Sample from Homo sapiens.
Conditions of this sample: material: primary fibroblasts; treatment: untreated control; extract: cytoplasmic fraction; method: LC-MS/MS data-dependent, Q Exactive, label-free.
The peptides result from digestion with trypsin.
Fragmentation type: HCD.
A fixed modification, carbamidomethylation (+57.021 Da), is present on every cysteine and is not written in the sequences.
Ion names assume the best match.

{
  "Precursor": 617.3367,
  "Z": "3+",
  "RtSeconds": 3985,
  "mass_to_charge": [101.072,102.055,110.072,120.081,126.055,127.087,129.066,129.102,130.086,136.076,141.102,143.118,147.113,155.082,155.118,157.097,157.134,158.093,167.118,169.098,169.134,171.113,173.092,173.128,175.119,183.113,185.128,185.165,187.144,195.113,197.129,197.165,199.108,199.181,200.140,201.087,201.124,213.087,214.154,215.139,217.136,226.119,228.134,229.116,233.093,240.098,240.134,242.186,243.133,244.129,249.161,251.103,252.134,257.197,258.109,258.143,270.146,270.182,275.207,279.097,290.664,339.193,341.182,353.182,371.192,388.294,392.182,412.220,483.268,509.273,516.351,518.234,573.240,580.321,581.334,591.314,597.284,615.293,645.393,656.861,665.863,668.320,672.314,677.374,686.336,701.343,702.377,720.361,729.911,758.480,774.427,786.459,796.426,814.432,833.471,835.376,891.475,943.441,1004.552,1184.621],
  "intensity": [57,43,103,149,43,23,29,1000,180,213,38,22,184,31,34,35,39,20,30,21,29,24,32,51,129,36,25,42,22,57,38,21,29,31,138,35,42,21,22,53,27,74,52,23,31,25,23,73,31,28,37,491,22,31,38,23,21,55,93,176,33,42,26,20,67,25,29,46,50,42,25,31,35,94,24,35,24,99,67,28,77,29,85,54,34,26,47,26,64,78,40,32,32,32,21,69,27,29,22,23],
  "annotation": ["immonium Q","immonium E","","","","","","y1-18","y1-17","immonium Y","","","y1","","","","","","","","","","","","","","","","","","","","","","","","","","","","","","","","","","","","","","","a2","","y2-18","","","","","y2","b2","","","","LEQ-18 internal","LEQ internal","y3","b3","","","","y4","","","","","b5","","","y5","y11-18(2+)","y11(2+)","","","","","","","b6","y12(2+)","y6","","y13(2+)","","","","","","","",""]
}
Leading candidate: DYIKAEEDKLEQIKK - 99%
Modifications: none
Theoretical neutral mass: 1848.9833 Da
Mass error: +2.7 ppm
Intensity explained: 49%
Bond coverage: 11 of 14
Taxon: Homo sapiens
Neutral mass: 1848.988 Da